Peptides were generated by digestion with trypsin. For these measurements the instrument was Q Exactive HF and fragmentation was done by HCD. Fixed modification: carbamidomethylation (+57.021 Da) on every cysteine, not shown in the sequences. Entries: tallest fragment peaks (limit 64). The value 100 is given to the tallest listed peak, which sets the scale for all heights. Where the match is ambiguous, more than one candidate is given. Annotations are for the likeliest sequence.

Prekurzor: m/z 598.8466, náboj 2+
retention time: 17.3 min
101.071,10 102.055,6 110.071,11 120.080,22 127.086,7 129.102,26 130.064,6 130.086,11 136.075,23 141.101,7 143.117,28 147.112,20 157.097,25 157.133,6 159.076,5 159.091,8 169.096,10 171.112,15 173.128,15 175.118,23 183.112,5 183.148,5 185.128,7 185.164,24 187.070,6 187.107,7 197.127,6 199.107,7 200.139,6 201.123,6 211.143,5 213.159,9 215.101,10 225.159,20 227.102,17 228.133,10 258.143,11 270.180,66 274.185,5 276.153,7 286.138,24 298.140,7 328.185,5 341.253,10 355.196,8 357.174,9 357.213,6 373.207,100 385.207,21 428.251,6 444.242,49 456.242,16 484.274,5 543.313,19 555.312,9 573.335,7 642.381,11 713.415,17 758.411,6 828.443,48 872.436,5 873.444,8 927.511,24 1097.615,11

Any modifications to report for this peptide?
No, none to report.

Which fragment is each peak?
147.112: y1 | 276.153: y2 | 373.207: y3 | 444.242: y4 | 543.313: y5 | 642.381: y6 | 713.415: y7 | 357.213: y7++ | 828.443: y8 | 927.511: y9 | 1097.615: y11 | 157.097: b2 | 270.180: b3 | 484.274: b5 | 555.312: b6 | 130.086: y1-NH3 | 258.143: y2-H2O | 355.196: y3-H2O | 129.102: a2 | 141.101: internal AP-CO | 143.117: internal GL-CO | 159.076: internal DA-CO | 169.096: internal AP | 171.112: internal GL | 185.164: internal LV-CO | 187.070: internal DA | 187.107: internal VD-CO | 199.107: internal PE-CO | 213.159: internal LV | 215.101: internal VD | 227.102: internal PE | 286.138: internal VDA | 298.140: internal APE | 328.185: internal LVD | 385.207: internal GLVD | 102.055: imm E

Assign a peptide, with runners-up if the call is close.
VGLVDAVVAPEK
Assignment confidence: high, 99%

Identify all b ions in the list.
b2, b3, b5 and b6.

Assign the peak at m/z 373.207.
The peak at m/z 373.207 is y3: the last 3 residues (PEK), charge 1+.